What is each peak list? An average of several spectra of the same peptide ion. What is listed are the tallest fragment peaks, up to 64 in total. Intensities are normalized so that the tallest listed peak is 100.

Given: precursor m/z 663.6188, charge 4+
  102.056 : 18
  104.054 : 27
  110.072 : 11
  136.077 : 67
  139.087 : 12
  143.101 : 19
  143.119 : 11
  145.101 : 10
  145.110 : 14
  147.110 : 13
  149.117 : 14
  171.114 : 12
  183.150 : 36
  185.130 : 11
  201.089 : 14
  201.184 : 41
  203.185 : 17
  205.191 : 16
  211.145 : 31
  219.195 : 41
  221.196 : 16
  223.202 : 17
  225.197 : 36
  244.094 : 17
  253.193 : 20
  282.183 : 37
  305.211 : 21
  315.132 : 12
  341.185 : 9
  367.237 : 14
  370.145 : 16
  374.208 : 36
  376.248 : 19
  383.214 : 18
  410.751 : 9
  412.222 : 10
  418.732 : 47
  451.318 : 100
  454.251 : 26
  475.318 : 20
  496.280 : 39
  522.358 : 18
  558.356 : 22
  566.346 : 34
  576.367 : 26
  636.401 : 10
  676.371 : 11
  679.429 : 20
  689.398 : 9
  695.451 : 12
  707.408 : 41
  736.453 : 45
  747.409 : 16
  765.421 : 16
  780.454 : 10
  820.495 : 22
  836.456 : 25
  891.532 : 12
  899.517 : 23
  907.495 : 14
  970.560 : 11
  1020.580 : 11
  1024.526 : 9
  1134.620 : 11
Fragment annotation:
451.318: y1+
522.358: y2+
636.401: y3+
780.454: y5+
1024.526: y7+
376.248: b1+
475.318: b2+
576.367: b3+
707.408: b4+
820.495: b5+
891.532: b6+
1020.580: b7+
1134.620: b8+
907.495: y15-H2O++
558.356: b3-H2O+
689.398: b4-H2O+
282.183: internal PLA
315.132: internal AEN
102.056: imm(E)
104.054: imm(M)
305.211: intact tag
Plausible peptides:
1. (itraq8)-AVTMIAENLPLAVEDGSNAK(itraq8) [0.99]
Modified residues: an iTRAQ 8-plex tag on the N-terminus and an iTRAQ 8-plex tag on K20; Elemental formula: C101[13C]14H195N29[15N]2O37S; Theoretical neutral mass: 2650.4461 Da; Intensity explained: 34%; Protein: Probable alcohol dehydrogenase (yiaY, P37686); Taxon: Escherichia coli; Residues whose order the peaks leave open: L9-V13, E14-D15, G16-S17

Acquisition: Origin (species): Escherichia coli. How were the ions fragmented? By HCD.